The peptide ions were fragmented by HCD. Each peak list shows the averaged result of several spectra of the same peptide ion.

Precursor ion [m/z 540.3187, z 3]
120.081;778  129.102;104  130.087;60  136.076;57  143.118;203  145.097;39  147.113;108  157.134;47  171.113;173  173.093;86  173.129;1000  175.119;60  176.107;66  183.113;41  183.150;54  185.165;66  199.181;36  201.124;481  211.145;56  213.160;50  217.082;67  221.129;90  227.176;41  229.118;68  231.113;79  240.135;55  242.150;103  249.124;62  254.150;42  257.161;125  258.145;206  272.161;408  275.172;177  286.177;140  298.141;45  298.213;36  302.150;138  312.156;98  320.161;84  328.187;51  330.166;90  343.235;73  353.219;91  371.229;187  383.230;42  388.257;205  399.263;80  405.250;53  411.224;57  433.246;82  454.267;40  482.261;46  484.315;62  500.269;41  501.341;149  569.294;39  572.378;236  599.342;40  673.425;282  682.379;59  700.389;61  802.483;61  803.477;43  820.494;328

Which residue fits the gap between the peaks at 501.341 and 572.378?
The residue mass of alanine (A) is 71.037, which matches the gap of 71.037.

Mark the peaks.
147.113 -> y1 +K | 275.172 -> y2 +Q | 388.257 -> y3 +L | 501.341 -> y4 +L | 572.378 -> y5 +A | 673.425 -> y6 +T | 820.494 -> y7 +F | 201.124 -> b2 +SL | 272.161 -> b3 +A | 371.229 -> b4 +V | 484.315 -> b5 +L | 599.342 -> b6 +D | 700.389 -> b7 +T | 129.102 -> y1-18 | 130.087 -> y1-17 | 257.161 -> y2-18 | 258.145 -> y2-17 | 802.483 -> y7-18 | 183.113 -> b2-18 | 254.150 -> b3-18 | 353.219 -> b4-18 | 682.379 -> b7-18 | 173.129 -> a2 | 343.235 -> a4 | 143.118 -> internal AV-28 | 145.097 -> internal TA-28 | 171.113 -> internal AV | 173.093 -> internal TA | 185.165 -> internal VL-28 | 199.181 -> internal LL-28 | 213.160 -> internal VL | 217.082 -> internal DT | 221.129 -> internal FT-28 | 227.176 -> internal LL | 229.118 -> internal LD | 231.113 -> internal FT-18 | 242.150 -> internal LQ | 249.124 -> internal FT | 286.177 -> internal TAL | 298.213 -> internal ALL | 302.150 -> internal FTA-18 | 312.156 -> internal LDT-18 | 320.161 -> internal FTA | 328.187 -> internal VLD | 330.166 -> internal LDT | 399.263 -> internal TALL | 433.246 -> internal FTAL | 120.081 -> imm. F | 803.477 -> y7-18 M+1

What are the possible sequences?
#1 SLAVLDTVFTALLQK	99%